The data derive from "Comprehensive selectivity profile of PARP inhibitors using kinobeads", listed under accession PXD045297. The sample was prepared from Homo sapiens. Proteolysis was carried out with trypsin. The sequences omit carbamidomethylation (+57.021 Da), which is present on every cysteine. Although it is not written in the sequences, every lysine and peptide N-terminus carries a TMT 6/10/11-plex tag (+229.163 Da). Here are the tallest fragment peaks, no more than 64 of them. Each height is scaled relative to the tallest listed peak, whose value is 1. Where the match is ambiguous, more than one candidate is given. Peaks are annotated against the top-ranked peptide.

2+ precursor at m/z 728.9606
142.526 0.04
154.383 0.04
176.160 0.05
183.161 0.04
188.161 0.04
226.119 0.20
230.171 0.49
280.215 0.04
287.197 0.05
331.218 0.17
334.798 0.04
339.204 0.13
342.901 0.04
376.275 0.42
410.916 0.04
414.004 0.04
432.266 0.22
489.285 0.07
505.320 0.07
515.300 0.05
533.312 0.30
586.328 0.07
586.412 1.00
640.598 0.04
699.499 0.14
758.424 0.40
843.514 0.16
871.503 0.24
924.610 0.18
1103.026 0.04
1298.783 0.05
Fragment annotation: internal-PQ at 226.119 | whole tag at 230.171 | b1 at 331.218 | internal-PQI at 339.204 | y1 at 376.275 | b2 at 432.266 | a3 at 505.320 | b3-H2O at 515.300 | b3 at 533.312 | y3 at 586.412 | y4 at 699.499 | b5 at 758.424 | a6 at 843.514 | b6 at 871.503 | y6 at 924.610
Best match: TTTPQIPIK
Assignment confidence: 99%
Lower-ranked matches: nothing close
Mods: only the fixed ones
Elemental formula: C61[13C]8H119N13[15N]2O18
Theoretical neutral mass: 1455.9067 Da
Matched intensity: 85%
Backbone bonds with an ion: 6 of 8
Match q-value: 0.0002
Measured neutral mass: 1455.907 Da
Specificity: one end was not made by the enzyme
Order taken from the database: P4-Q5, P7-I8